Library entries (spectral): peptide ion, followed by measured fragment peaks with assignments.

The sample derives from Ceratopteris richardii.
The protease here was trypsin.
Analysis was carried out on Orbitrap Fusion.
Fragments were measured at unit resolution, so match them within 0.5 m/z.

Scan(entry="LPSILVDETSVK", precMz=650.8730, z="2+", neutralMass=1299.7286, MZ=np.array([411.25, 440.31, 485.19, 491.18, 491.86, 496.49, 513.47, 514.39, 524.45, 529.39, 537.03, 550.18, 563.46, 564.96, 567.97, 576.60, 577.45, 585.98, 594.28, 595.08, 597.13, 598.21, 600.73, 605.61, 607.35, 615.43, 619.42, 620.32, 623.46, 624.56, 626.79, 628.43, 629.28, 631.93, 632.80, 633.46, 634.36, 635.71, 636.34, 638.31, 640.40, 641.61, 642.41, 644.26, 678.29, 731.46, 763.46, 777.45, 778.47, 786.71, 787.42, 788.45, 789.42, 801.18, 805.47, 818.41, 819.88, 821.38, 851.56, 854.09, 883.26, 890.47, 1003.58, 1090.59]), intensity=np.array([28, 13, 34, 23, 26, 22, 31, 14, 16, 23, 17, 17, 25, 19, 19, 13, 15, 38, 100, 34, 18, 16, 20, 23, 24, 17, 22, 13, 15, 22, 31, 13, 63, 58, 35, 70, 13, 62, 51, 55, 17, 65, 67, 13, 28, 18, 14, 53, 17, 15, 67, 26, 13, 20, 13, 20, 16, 14, 13, 27, 17, 68, 14, 42]), assignment=["b4", "", "", "", "", "", "", "", "b5", "", "", "", "", "", "", "", "", "", "y11(2+)", "", "", "", "", "", "", "", "", "", "b6", "", "", "", "", "", "", "", "", "", "", "", "", "prec-H2O(2+)", "", "", "y6", "", "", "y7", "y7 isotope", "", "", "", "", "", "", "", "", "", "", "", "", "y8", "y9", "y10"])
Match confidence: 0.99

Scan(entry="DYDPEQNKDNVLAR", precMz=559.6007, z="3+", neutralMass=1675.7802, MZ=np.array([246.21, 251.14, 252.16, 279.11, 284.22, 359.28, 374.25, 375.31, 376.16, 385.18, 386.13, 394.14, 395.24, 403.21, 413.23, 414.27, 428.79, 447.27, 456.33, 458.38, 465.42, 466.67, 467.31, 473.89, 474.87, 484.28, 509.51, 517.27, 529.33, 541.24, 541.96, 548.09, 550.10, 550.94, 601.31, 602.32, 633.40, 634.27, 642.32, 642.97, 644.34, 651.07, 659.88, 691.22, 700.05, 700.91, 704.28, 705.32, 706.36, 713.38, 714.41, 715.36, 716.40, 743.33, 786.57, 833.40, 834.34, 835.41, 857.50, 871.41, 929.42, 942.39, 946.43, 947.43]), intensity=np.array([3, 17, 2, 10, 3, 8, 6, 2, 2, 5, 3, 12, 3, 2, 6, 2, 11, 3, 4, 2, 5, 4, 3, 30, 4, 5, 3, 4, 2, 10, 9, 4, 16, 11, 10, 3, 12, 7, 51, 40, 2, 3, 7, 4, 100, 17, 15, 6, 2, 6, 12, 4, 2, 5, 5, 8, 6, 2, 3, 4, 2, 2, 4, 3]), assignment=["y2", "a2", "", "b2", "", "y3", "", "", "b3-H2O", "", "", "b3", "b3 isotope", "", "", "", "y11(3+)", "", "", "y4", "y8(2+)", "", "", "", "", "", "", "", "y9(2+)", "", "", "", "", "", "b10-H2O(2+)", "", "y11-H2O(2+)", "", "y11(2+)", "", "", "", "b11(2+)", "", "y12(2+)", "", "", "", "", "", "", "", "", "", "", "", "", "", "", "", "y8", "", "", ""])
Match confidence: 0.99

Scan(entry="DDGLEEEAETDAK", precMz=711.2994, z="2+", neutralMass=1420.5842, MZ=np.array([234.13, 288.07, 303.20, 330.14, 372.17, 373.17, 374.31, 381.10, 382.65, 402.22, 409.05, 434.10, 463.23, 466.10, 468.27, 480.34, 487.05, 492.06, 512.25, 519.99, 528.97, 538.32, 557.45, 563.35, 575.15, 634.27, 635.21, 643.14, 645.85, 647.37, 648.15, 650.65, 653.74, 659.24, 662.78, 671.02, 675.88, 681.42, 693.47, 694.27, 698.93, 701.89, 702.78, 730.70, 763.35, 770.18, 791.85, 818.11, 887.32, 892.25, 893.26, 945.72, 968.58, 972.82, 988.40, 1021.46, 1022.41, 1033.33, 1034.51, 1054.87, 1075.43, 1093.51, 1191.81, 1260.31]), intensity=np.array([5, 6, 5, 5, 34, 11, 5, 5, 5, 8, 16, 6, 5, 7, 6, 5, 7, 5, 10, 7, 9, 6, 6, 14, 8, 13, 8, 8, 13, 11, 5, 9, 6, 8, 5, 7, 10, 15, 100, 9, 10, 15, 7, 7, 18, 11, 6, 5, 4, 32, 11, 4, 5, 4, 11, 60, 11, 35, 11, 5, 12, 5, 7, 6]), assignment=["", "b3", "", "", "", "", "", "", "", "", "", "y4", "", "", "", "", "", "", "b5-H2O", "", "", "", "", "y5", "", "y6", "", "", "", "", "", "", "y12(2+)", "b6", "", "", "", "", "", "", "", "", "", "", "y7", "", "", "", "", "y8", "y8 isotope", "", "", "", "b9", "y9", "y9 isotope", "", "", "", "", "", "", ""])
Match confidence: 0.99